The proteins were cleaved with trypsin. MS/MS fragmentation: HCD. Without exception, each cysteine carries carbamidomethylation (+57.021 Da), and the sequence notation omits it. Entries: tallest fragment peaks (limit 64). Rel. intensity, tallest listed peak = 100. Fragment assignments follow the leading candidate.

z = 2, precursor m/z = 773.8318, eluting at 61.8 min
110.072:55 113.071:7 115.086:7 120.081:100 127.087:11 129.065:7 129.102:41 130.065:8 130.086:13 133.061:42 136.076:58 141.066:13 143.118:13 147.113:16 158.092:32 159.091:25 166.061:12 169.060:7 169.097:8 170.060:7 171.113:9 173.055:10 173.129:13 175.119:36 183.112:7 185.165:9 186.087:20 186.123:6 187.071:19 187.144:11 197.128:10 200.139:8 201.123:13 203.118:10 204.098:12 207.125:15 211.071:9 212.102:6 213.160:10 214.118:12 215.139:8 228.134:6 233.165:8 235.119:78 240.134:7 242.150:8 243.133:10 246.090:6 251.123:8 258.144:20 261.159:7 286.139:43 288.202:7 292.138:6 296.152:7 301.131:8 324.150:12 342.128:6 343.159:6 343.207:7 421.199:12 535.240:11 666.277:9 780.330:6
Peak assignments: no assignments
Putative IDs: unassigned
Observed mass: 1545.649 Da